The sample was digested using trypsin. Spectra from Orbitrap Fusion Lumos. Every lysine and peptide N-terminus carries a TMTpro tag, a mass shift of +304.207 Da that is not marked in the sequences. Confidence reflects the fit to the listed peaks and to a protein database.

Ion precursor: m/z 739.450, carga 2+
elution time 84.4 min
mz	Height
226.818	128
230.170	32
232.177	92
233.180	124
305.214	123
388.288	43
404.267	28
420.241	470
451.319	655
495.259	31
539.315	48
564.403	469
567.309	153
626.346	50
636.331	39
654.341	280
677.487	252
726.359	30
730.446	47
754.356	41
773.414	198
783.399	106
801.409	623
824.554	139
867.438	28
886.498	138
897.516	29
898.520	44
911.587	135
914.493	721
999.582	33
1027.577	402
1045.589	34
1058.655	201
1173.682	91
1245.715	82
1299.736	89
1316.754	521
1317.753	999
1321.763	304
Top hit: DFSFIIK
Estimated probability: 99%
Also possible: none
Modified residues: only the fixed ones; Chemical formula: C59[13C]14H114N10[15N]4O17; Theoretical neutral mass: 1476.8837 Da; Intensity explained: 66%
Assigned peaks:
ion	m/z
cleaved tag	305.214
y4-NH3++	404.267
b1	420.241
y1	451.319
FSFI internal	495.259
a2	539.315
y2	564.403
b2	567.309
a3	626.346
b3-H2O	636.331
b3	654.341
y3	677.487
parent-H2O++	730.446
a4	773.414
b4-H2O	783.399
b4	801.409
y4	824.554
a5	886.498
y5	911.587
b5	914.493
a6	999.582
b6	1027.577
y6	1058.655